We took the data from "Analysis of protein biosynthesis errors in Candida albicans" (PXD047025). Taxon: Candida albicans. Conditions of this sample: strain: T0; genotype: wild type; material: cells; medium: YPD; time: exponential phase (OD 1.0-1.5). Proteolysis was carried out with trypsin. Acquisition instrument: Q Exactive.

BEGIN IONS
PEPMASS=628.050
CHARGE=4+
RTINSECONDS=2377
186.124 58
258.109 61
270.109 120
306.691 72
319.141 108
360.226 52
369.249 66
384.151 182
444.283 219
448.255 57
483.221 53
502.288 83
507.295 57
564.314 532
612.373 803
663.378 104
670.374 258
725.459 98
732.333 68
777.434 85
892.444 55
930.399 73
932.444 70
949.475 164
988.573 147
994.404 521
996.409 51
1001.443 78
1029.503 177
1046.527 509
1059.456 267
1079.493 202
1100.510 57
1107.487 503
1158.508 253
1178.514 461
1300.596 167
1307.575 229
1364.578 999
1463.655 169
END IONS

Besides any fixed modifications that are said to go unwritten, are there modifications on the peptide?
Yes. The peptide carries the following: oxidation on M4.

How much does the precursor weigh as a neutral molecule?
2508.171 Da. Working: subtract the proton mass 1.00728 from the m/z, then multiply by 4.

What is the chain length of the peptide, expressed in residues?
Number of residues: 23.

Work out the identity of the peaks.
360.226 y3 | 507.295 y4 | 564.314 y5 | 663.378 y6 | 777.434 y7 | 892.444 y8 | 949.475 y9 | 1046.527 y10 | 994.404 b8 | 1107.487 b9 | 1178.514 b10 | 1307.575 b11 | 1364.578 b12 | 1463.655 b13 | 732.333 b13++ | 932.444 y9-NH3 | 1029.503 y10-NH3 | 1300.596 b12-CH4SO | 1079.493 a9 | 258.109 internal EQ | 270.109 internal PGD | 319.141 internal GFN | 384.151 internal PGDN | 483.221 internal PGDNV

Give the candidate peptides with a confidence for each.
SVEM(ox)HHEQLAEGVPGDNVGFNVK
Match probability: 0.98

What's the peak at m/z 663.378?
The ion at m/z 663.378 is y6, corresponding to the last 6 residues (VGFNVK), charge 1+.

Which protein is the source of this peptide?
Elongation factor 1-alpha 1 (TEF1, P0CY35), residues 289 to 311.

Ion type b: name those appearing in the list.
b8, b9, b10, b11, b12 and b13.